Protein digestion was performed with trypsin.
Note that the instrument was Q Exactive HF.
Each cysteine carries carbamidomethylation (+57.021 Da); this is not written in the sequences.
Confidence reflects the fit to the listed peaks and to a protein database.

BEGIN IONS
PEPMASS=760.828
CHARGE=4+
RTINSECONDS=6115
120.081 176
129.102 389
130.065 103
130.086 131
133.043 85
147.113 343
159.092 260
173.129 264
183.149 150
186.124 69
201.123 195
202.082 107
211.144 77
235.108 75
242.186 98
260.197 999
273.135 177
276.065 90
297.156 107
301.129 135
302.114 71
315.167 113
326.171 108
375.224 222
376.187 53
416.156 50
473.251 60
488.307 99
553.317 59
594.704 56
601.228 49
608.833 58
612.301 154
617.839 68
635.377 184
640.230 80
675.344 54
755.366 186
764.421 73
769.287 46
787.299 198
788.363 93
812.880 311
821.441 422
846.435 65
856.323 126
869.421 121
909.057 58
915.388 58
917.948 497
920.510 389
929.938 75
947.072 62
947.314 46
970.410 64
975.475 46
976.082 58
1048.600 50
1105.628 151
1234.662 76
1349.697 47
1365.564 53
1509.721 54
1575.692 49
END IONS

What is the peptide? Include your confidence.
#1 ISNWDFCDGSSFDCDEGKVGEFLDLK: confident

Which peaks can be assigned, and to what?
260.197 = y2; 821.441 = y7; 129.102 = y1-H2O; 920.510 = y8; 147.113 = y1; 812.880 = y14^2+; 173.129 = a2; 159.092 = imm. W; 375.224 = y3; 201.123 = b2; 755.366 = y13^2+; 635.377 = y5; 273.135 = int(NW-CO); 120.081 = imm. F; 1105.628 = y10; 301.129 = int(NW); 130.086 = y1-NH3; 315.167 = b3; 297.156 = b3-H2O; 202.082 = int(SN); 488.307 = y4; 242.186 = y2-H2O; 276.065 = int(CD); 133.043 = imm. C(cam); 1234.662 = y11; 235.108 = int(SF); 929.938 = y16^2+; 764.421 = y6; 302.114 = int(WD); 186.124 = int(GK); 617.839 = y11^2+; 553.317 = y10^2+; 608.833 = y11-H2O^2+; 675.344 = y12^2+; 1509.721 = y13; 376.187 = int(FLD); 416.156 = int(NWD); 1048.600 = y9; 1349.697 = y12

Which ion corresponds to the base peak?
Peak at m/z 260.197, assigned y2: the last 2 residues (LK), charge 1+.